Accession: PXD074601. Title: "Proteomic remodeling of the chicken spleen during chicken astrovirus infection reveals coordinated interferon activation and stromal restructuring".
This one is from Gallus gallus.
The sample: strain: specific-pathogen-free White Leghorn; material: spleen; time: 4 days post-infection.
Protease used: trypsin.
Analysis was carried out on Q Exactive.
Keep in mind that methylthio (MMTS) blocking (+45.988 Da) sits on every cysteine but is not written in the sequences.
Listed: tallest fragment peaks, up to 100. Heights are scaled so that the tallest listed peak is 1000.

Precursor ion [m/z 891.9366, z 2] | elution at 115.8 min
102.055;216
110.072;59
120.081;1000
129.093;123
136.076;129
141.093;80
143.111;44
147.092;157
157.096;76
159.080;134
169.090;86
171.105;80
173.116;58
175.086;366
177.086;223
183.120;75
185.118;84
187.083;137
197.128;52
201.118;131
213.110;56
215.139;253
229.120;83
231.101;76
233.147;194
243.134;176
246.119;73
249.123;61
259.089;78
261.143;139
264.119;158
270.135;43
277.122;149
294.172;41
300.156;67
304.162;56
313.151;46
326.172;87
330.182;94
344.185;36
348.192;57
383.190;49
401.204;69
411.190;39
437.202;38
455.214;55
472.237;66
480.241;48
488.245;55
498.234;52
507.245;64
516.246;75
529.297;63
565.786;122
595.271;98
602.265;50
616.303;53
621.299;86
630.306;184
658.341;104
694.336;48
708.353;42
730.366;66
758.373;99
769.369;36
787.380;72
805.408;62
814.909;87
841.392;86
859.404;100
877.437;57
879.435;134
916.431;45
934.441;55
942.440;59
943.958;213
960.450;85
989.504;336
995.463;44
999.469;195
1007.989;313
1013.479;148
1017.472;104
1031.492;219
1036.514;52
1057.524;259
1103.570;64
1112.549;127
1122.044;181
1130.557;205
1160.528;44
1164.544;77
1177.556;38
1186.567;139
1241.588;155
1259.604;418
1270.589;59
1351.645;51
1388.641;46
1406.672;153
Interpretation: ELTEEKETAVEFLSSA, probability 0.99
Modified residues: none
Elemental formula: C77H123N17O31
Backbone bonds with an ion: 12 of 15
Source protein: Malate dehydrogenase, cytoplasmic (MDH1, Q5ZME2)
Protein positions: 319-334
Species: Gallus gallus
Precursor neutral mass: 1781.859 Da
Fragment annotation: a1 (102.055), immonium F (120.081), y2 (177.086), a2 (215.139), int(VE) (229.120), b2 (243.134), y3 (264.119), int(AVE) (300.156), b3-H2O (326.172), int(FLS-H2O) (330.182), b3 (344.185), int(FLS) (348.192), int(ETAV) (401.204), b4-H2O (455.214), b9-H2O++ (507.245), b9++ (516.246), b10++ (565.786), b5 (602.265), b11-H2O++ (621.299), b11++ (630.306), b6 (730.366), y8-H2O (805.408), b7-H2O (841.392), b7 (859.404), b8-H2O (942.440), b8 (960.450), b9-H2O (1013.479), b9 (1031.492), b10-H2O (1112.549), b10 (1130.557), b11-H2O (1241.588), b11 (1259.604), b12-H2O (1388.641), b12 (1406.672)